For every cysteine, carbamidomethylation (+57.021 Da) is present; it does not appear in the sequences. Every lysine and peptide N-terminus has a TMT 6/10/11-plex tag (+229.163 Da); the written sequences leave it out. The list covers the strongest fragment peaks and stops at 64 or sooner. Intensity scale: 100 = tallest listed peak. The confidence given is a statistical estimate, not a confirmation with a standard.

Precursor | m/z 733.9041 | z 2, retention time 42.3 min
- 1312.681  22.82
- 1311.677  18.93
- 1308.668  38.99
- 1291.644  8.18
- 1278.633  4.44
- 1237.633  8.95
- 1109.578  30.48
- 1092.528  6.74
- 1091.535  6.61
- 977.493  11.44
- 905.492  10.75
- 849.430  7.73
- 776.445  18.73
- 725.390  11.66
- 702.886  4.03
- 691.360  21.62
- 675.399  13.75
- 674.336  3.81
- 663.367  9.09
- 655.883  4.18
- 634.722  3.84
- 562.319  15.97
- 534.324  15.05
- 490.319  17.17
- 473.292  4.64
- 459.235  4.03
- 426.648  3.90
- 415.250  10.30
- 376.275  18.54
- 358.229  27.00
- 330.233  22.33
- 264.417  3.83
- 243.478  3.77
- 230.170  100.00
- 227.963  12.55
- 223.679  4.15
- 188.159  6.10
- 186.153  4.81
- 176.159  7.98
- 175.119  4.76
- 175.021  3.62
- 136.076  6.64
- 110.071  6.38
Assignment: QGFETGQNK
Confidence: firm, 99%
Mods: only the fixed ones
Elemental formula: C58[13C]8H105N15[15N]2O20
Intensity explained: 66%
Measured neutral mass: 1465.794 Da
Order taken from the database: none
Peak annotations:
- 230.170: intact tag
- 330.233: a1
- 358.229: b1
- 376.275: y1
- 415.250: b2
- 473.292: y2-NH3
- 490.319: y2
- 534.324: a3
- 562.319: b3
- 663.367: a4
- 674.336: b4-NH3
- 675.399: y4
- 691.360: b4
- 725.390: p-NH3²⁺
- 776.445: y5
- 849.430: b6
- 905.492: y6
- 977.493: b7
- 1091.535: b8
- 1109.578: y8

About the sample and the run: The sample originates from Drosophila melanogaster. Experimental condition: material: embryos; time: 18-24 h after egg laying; extract: anti-HA immunoprecipitation; mixed conditions: BRWD3-HA IP and Oregon-R control IP, 3 replicates each. The digest was prepared with trypsin. Setup: Orbitrap Fusion, HCD.